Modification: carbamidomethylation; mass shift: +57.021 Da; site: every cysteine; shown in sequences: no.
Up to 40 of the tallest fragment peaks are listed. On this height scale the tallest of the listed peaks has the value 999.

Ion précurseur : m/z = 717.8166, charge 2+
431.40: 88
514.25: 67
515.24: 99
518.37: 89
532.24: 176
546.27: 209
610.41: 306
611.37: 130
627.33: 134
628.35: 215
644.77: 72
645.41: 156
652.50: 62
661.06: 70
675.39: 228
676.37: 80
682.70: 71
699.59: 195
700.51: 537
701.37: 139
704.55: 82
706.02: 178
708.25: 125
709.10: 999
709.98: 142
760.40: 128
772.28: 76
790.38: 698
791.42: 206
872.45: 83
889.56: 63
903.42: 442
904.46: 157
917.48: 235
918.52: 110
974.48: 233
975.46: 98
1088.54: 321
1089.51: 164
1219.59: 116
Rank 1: NTMNALDEDQQR
Estimated probability: 99%
Next best: none in contention
Formula: C55H91N19O24S
Calculated mass: 1433.6205 Da
Mass error: -1.3 ppm
Intensity explained: 72%
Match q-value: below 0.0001
Measured neutral mass: 1433.619 Da
Residues the ladder does not order: Q10-R12
Assigned peaks: 431.40: y3; 514.25: b5-H2O; 515.24: b5-NH3; 532.24: b5; 546.27: y4; 610.41: y10++; 627.33: b6-H2O; 628.35: b6-NH3; 645.41: b6; 661.06: y11++; 675.39: y5; 676.37: y5 M+1; 709.10: parent-H2O++; 760.40: b7; 772.28: y6-H2O; 790.38: y6; 791.42: y6 M+1; 872.45: b8-NH3; 889.56: b8; 903.42: y7; 904.46: y7 M+1; 974.48: y8; 975.46: y8 M+1; 1088.54: y9; 1089.51: y9 M+1; 1219.59: y10

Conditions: The sample derives from Magallana gigas. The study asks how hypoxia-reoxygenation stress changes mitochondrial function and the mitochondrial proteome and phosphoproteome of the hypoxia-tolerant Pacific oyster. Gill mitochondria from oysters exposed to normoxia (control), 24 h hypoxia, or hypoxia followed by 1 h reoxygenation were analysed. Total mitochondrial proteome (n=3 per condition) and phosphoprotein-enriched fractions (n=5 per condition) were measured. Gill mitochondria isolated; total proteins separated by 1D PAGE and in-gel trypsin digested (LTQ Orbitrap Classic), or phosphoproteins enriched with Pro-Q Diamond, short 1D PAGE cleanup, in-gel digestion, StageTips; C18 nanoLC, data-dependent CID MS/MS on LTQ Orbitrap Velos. Recorded for this sample: material: gill mitochondria; extract: phosphoprotein-enriched mitochondrial proteins. The digestion used trypsin. Fragments were measured at unit resolution, so match them within 0.5 m/z.